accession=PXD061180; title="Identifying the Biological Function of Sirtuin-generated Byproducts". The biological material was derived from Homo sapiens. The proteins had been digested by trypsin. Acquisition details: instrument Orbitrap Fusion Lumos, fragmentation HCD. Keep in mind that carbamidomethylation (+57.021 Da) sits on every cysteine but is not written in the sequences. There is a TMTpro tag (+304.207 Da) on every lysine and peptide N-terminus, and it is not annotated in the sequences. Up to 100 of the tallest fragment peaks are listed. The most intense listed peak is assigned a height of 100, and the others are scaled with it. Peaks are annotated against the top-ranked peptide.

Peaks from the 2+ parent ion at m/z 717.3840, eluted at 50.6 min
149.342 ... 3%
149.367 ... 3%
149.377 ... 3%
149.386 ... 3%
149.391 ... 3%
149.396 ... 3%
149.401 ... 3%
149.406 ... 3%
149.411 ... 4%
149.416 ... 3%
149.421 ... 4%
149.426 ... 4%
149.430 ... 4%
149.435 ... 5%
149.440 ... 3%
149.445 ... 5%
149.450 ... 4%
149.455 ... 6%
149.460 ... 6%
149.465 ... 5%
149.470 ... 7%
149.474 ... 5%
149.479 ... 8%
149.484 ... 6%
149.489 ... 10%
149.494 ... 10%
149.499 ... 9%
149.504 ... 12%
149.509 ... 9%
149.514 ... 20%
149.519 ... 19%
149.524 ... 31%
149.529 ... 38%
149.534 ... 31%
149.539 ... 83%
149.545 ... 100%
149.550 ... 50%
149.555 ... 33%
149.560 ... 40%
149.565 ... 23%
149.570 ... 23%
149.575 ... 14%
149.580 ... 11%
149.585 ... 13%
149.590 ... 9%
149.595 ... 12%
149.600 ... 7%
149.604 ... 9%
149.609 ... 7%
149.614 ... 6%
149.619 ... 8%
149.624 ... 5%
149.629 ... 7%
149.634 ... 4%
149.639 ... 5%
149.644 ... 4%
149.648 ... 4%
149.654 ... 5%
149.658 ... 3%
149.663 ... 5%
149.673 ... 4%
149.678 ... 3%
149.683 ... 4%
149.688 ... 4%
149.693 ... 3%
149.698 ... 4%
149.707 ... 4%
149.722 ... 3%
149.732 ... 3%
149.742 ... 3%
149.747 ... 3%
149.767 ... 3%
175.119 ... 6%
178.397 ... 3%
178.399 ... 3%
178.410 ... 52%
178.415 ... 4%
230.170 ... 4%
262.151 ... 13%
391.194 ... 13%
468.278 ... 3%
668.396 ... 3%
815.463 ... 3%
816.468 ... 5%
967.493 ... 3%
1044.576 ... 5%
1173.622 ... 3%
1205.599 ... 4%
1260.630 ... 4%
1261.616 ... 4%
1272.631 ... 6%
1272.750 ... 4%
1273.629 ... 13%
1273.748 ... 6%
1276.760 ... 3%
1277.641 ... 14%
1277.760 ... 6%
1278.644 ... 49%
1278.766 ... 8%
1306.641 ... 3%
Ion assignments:
- 175.119: y1
- 262.151: y2
- 391.194: y3
- 468.278: b1
- 668.396: b3
- 815.463: b4
ID: YSLFLDESR
Match confidence: possible, 55%
Measured neutral mass: 1432.753 Da